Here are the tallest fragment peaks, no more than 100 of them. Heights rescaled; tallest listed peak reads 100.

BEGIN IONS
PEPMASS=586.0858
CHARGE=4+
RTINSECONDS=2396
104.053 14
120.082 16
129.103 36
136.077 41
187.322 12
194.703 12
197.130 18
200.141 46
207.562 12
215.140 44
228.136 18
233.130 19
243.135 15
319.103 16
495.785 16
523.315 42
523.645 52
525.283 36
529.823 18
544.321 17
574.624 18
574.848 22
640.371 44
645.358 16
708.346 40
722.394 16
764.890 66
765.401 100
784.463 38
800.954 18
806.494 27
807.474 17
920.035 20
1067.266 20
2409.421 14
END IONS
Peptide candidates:
1. ELPYLLGLYMVDKPILAQHK	strong, 90%
Mods: none
Molecular formula: C111H177N25O28S
Calculated mass: 2340.2916 Da
Precursor mass error: +9.6 ppm
Share of listed intensity explained: 27%
Backbone bonds with an ion: 5 of 19
Protein match: 4-hydroxybenzoyl-CoA reductase subunit alpha (DEACI_1597, A0A8S0WN18)
Location: 86-105
Taxon: Acididesulfobacillus acetoxydans
Measured neutral mass: 2340.314 Da
Residues the ladder does not order: E1-L2, P3-Y4, L5-Y9, V11-K13, P14-K20
Identified fragments: immonium M at 104.053; y1-H2O at 129.103; immonium Y at 136.077; a2 at 215.140; b2 at 243.135; y10++ at 574.848; y11++ at 640.371; y7 at 806.494; y16++ at 920.035

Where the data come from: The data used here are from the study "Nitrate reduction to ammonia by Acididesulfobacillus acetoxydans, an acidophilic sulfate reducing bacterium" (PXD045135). Sample source (organism): Acididesulfobacillus acetoxydans. Sample conditions: strain: DSM 29876; material: cells; medium: anoxic basal medium with glycerol and yeast extract; time: mid-exponential phase; treatment: nitrate as electron acceptor (20 mM nitrate). The proteins were cleaved with trypsin. The peptide ions were fragmented by HCD; the mass spectrometer was Orbitrap Exploris 480.